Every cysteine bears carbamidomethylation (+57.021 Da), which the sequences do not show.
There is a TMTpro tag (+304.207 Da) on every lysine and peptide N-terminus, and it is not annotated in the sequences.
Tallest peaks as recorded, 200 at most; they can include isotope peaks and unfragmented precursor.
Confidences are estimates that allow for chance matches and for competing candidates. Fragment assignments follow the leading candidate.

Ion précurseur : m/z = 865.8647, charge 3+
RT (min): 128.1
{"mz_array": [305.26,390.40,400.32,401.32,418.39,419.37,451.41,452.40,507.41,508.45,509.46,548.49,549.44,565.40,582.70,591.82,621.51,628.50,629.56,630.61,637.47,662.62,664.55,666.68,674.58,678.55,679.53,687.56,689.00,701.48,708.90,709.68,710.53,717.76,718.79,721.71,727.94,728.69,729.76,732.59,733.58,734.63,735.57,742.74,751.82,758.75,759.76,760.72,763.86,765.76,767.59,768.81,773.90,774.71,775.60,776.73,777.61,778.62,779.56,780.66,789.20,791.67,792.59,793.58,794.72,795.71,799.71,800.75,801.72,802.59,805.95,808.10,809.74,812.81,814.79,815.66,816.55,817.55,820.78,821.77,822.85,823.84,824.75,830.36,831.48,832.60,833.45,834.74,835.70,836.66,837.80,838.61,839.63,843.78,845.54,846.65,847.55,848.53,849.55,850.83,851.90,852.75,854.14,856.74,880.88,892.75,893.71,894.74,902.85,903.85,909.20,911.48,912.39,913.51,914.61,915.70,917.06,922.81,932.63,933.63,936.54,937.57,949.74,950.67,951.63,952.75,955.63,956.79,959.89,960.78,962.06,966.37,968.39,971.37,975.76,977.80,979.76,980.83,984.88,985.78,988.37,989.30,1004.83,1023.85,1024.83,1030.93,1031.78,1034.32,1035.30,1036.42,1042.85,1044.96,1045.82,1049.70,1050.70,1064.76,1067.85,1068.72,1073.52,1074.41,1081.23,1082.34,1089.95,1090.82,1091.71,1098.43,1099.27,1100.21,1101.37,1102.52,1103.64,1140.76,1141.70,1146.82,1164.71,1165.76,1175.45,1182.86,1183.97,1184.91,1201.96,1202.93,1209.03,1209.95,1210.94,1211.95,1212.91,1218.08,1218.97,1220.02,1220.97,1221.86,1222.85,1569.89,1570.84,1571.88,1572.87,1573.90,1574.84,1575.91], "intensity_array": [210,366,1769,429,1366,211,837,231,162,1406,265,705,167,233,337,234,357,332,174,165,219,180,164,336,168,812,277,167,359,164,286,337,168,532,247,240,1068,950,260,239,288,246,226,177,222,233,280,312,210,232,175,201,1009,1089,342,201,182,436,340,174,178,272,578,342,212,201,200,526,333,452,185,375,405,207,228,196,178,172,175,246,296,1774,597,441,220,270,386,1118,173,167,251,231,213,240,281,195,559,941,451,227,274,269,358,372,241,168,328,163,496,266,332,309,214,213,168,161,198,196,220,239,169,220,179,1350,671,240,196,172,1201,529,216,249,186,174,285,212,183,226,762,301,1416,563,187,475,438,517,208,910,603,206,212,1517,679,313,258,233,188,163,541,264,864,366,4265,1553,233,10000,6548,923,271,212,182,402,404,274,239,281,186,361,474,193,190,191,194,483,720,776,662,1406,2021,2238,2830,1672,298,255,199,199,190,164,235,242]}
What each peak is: 418.39: b1, 419.37: b1 iso1, 451.41: y1, 452.40: y1 iso1, 508.45: y2, 509.46: y2 iso1, 621.51: y3, 628.50: b3, 629.56: b3 iso1, 678.55: y4, 679.53: y4 iso1, 773.90: b12++, 792.59: y5, 793.58: y5 iso1, 823.84: b13++, 950.67: y7, 951.63: y7 iso1, 959.89: b16++, 988.37: b17++, 1044.96: b18++, 1049.70: y8, 1050.70: y8 iso1, 1089.95: y19++, 1164.71: b8, 1220.02: y10
Peptide: LPIPRPGEVLGLVGTNGIGK
Probability: 99%
Modifications: only the fixed ones
Calculated monoisotopic mass: 2594.5769 Da
Precursor mass error: -1.8 ppm
Intensity explained: 22%
Backbone bonds with an ion: 11 of 19
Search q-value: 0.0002
From protein: ATP-binding cassette sub-family E member 1 (ABCE1, P61221)
Order not shown by the fragments: P2-I3, P4-E8, V9-L10, G11-L12, G14-T15

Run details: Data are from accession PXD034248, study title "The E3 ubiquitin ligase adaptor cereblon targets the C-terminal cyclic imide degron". Taxonomy: Homo sapiens. Digestion of the proteins employed trypsin. Fragmentation was carried out by CID. Fragment masses are of low resolution, good to about 0.5 m/z.